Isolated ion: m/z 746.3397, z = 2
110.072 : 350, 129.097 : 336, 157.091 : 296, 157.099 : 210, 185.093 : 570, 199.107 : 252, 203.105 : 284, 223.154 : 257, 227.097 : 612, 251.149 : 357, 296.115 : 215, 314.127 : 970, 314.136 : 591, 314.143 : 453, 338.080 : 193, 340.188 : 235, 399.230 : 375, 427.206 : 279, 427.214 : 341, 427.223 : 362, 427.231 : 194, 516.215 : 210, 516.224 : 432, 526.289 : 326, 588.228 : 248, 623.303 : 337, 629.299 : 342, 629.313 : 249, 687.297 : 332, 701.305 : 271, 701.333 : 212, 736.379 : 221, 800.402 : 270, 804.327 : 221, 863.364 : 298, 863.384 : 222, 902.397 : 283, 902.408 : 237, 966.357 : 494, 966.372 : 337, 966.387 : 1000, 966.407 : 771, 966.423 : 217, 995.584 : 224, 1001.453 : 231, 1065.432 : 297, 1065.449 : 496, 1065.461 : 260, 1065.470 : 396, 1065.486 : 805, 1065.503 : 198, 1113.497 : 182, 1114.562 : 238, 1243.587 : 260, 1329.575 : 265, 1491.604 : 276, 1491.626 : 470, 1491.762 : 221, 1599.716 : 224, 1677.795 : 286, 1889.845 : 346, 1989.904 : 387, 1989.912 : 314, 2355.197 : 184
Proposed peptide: SPELVCSM[+15.9949]LHLCSG
Match confidence: very high
Modifications: oxidation on M8; Elemental formula: C61H102N16O21S3; Monoisotopic mass: 1490.6568 Da; Precursor mass error: +5.4 ppm; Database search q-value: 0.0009; Protein: Prosaposin (PSAP, P07602); Residues: 377-390; Species: Homo sapiens; Order taken from the database: S1-P2, S7-M8, L11-G14
Peaks accounted for: 110.072 [immonium H], 157.099 [a2], 185.093 [b2], 314.136 [b3], 338.080 [int(CSM[+15.9949])], 340.188 [int(PEL)], 399.230 [a4], 427.223 [b4], 516.224 [y5], 526.289 [b5], 629.299 [b6], 629.313 [y6], 863.364 [b8], 863.384 [y8], 902.397 [y9-CH4SO], 966.387 [y9], 1001.453 [y10-CH4SO], 1065.449 [y10], 1113.497 [b10], 1243.587 [y12-CH4SO]

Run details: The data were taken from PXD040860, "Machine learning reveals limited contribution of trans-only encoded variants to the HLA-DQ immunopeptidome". organism=Homo sapiens. Sample conditions: run type: fraction series; strain: IHW09013; material: HLA-homozygous B lymphoblastoid cells; medium: RPMI with 15% fetal bovine serum and sodium pyruvate; extract: HLA-DQ-bound peptides (SPVL3 antibody affinity eluate); fraction: RP-HPLC fraction 26. Note that the peptides were measured with no protease digestion. Instrument = TripleTOF 5600.